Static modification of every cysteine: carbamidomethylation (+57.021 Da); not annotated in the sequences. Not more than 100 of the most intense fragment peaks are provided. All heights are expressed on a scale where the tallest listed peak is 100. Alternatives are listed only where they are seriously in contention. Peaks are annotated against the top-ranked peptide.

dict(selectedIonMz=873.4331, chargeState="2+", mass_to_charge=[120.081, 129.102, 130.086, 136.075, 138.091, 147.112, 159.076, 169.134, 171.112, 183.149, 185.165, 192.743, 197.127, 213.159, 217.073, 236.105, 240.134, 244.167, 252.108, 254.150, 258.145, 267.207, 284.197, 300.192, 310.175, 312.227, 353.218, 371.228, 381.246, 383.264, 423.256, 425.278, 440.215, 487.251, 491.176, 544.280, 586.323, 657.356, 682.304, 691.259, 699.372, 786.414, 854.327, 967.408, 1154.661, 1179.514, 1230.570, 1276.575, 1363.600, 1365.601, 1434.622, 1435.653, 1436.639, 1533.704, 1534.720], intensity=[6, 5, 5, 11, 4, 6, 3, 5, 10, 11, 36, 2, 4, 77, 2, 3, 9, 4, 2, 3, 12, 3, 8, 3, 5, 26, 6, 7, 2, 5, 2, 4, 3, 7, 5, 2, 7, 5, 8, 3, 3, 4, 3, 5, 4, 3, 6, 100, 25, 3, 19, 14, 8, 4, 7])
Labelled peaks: 147.112 is y1, 310.175 is y2, 423.256 is y3, 586.323 is y4, 657.356 is y5, 1179.514 is y9, 1276.575 is y10, 1363.600 is y11, 682.304 is y11++, 1434.622 is y12, 1533.704 is y13, 213.159 is b2, 312.227 is b3, 383.264 is b4, 129.102 is y1-H2O, 130.086 is y1-NH3, 185.165 is a2, 159.076 is AS internal, 171.112 is VA internal, 240.134 is VAS-H2O internal, 258.145 is VAS internal, 284.197 is LVA internal, 371.228 is LVAS internal, 440.215 is YLY internal, 491.176 is PS(fo)YD internal, 691.259 is PS(fo)YDEA internal, 136.075 is imm Y, 1534.720 is y13 M+1
Interpretation: VLVASPS(fo)YDEAYLYK [85%]
Modifications: formylation on S7
Chemical formula: C82H120N16O26
Error: -2.5 ppm
Cleavages seen: 10 of 14
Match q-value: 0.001
Protein match: Tetratricopeptide repeat-containing protein (SAMN05444388_1117, A0A1M5T6F1)
Protein's organism: Flavobacterium johnsoniae

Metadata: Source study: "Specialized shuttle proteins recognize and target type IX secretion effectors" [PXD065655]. The sample is from Flavobacterium johnsoniae. Digested with trypsin. What were the spectra measured on? Q Exactive Plus. Fragments with a clear isotope pattern were recalculated as singly charged ions.